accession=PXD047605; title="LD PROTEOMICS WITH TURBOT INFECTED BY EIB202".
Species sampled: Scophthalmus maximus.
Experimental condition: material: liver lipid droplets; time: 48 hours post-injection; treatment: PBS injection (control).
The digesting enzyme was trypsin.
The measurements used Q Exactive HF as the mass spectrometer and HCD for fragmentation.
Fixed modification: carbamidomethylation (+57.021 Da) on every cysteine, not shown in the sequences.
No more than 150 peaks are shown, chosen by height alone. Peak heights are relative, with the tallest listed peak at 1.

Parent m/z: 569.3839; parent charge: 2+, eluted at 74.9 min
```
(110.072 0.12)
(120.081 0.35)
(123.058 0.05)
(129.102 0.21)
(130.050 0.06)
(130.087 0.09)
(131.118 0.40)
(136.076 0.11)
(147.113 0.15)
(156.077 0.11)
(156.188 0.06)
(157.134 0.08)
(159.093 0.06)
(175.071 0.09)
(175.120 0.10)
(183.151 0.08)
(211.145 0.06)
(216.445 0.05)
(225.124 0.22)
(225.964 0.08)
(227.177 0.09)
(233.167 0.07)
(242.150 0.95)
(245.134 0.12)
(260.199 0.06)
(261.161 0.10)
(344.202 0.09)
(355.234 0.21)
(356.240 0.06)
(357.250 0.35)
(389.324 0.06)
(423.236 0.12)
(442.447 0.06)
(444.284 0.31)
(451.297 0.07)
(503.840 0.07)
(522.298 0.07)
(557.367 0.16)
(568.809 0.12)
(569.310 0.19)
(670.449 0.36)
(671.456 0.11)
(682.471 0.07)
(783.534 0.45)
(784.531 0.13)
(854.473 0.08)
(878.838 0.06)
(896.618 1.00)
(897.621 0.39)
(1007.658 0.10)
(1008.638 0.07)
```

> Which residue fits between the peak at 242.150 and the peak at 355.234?
The residue matching the gap of 113.084 is leucine or isoleucine (L/I), residue mass 113.084.

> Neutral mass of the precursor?
Neutral mass = 2 × (m/z − 1.00728) = 1136.753 Da.

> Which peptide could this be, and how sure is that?
LQLLLLSPLK, probability 99%

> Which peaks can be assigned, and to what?
147.113 y1, 260.199 y2, 357.250 y3, 444.284 y4, 557.367 y5, 670.449 y6, 783.534 y7, 896.618 y8, 242.150 b2, 355.234 b3, 129.102 y1-H2O, 130.087 y1-NH3, 1007.658 y9-NH3, 503.840 y9-H2O(2+), 225.124 b2-NH3, 451.297 b4-NH3, 183.151 int. PL-CO, 211.145 int. PL, 227.177 int. LL, 356.240 b3 13C, 671.456 y6 13C, 784.531 y7 13C, 897.621 y8 13C

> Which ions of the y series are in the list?
y1, y2, y3, y4, y5, y6, y7 and y8.